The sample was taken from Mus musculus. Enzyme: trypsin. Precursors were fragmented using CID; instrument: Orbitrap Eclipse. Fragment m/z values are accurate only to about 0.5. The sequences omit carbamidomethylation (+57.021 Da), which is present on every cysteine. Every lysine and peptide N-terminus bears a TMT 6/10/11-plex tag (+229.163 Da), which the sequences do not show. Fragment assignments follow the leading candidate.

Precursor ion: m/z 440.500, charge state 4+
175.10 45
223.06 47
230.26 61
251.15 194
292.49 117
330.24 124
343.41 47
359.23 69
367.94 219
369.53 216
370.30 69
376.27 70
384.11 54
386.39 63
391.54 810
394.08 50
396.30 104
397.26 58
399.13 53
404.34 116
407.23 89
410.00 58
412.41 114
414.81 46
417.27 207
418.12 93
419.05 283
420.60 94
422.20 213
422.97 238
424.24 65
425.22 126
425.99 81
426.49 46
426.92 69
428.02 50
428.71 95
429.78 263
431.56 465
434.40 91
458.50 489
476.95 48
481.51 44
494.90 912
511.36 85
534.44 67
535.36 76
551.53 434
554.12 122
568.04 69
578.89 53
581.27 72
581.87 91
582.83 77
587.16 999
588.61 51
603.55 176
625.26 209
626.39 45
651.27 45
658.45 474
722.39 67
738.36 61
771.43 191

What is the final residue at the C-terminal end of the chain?
Arginine (R).

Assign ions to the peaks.
587.16 y10 2+ or b3; 494.90 y8 2+; 391.54 y10 3+; 458.50 b2; 658.45 b4; 551.53 y9 2+; 625.26 y5; 417.27 y3; 771.43 b5; 603.55 b9 2+; 554.12 y4; 511.36 b7 2+; 359.23 b1; 568.04 b8 2+; 738.36 y6; 626.39 y5 isotope; 175.10 y1

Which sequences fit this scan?
EVEALLHLAHQNR [0.99]

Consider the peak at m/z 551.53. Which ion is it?
The identity of the m/z 551.53 peak is y9 2+: the last 9 residues (LLHLAHQNR), charge 2+.